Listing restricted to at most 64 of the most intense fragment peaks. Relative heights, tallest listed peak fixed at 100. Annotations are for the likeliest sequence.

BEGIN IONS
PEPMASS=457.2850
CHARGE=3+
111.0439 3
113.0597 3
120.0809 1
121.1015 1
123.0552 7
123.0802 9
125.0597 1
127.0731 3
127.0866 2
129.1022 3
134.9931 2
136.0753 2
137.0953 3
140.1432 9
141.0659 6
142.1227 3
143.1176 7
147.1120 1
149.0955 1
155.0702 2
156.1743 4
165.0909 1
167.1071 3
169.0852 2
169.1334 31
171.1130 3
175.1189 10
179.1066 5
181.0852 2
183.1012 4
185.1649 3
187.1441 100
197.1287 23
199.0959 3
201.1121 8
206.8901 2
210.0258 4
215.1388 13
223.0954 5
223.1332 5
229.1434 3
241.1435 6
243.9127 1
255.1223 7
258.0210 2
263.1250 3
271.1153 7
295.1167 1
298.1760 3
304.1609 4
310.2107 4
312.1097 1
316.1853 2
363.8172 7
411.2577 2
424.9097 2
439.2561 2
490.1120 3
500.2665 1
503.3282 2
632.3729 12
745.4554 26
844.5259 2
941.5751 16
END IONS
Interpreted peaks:
m/z 175.1189: y(1)
m/z 503.3282: y(4)
m/z 632.3729: y(5)
m/z 745.4554: y(6)
m/z 844.5259: y(7)
m/z 941.5751: y(8)
m/z 215.1388: b(2)
m/z 316.1853: b(3)
m/z 197.1287: b(2)-H2O
m/z 298.1760: b(3)-H2O
m/z 411.2577: b(4)-H2O
m/z 187.1441: a(2)
m/z 310.2107: IPV internal
m/z 439.2561: PVIE internal
Putative IDs:
#1 TLTIPVIETVKR 99%
Modified residues: none; Formula: C62H112N16O18; Calculated mass: 1368.8341 Da; Precursor mass error: -0.6 ppm; Protein: Band 7 protein (SEA0026, Q54705); Residues: 87-98; Species: Synechococcus elongatus; Observed mass: 1368.833 Da

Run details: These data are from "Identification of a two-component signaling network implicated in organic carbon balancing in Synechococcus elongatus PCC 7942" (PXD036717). The sample comes from Synechococcus elongatus PCC 7942 = FACHB-805. Conditions of this sample: strain: PCC 7942; material: cells; genotype: sucrose export strain (CscB-SPS); extract: streptavidin-enriched biotinylated proteins; comparison: NblS-APEX2 bait versus parent strain without fusion. Peptides were produced with trypsin as the protease. Data were collected on Q Exactive. Peaks come from MaxQuant's processed lists, in which most multiply charged fragments are given as 1+.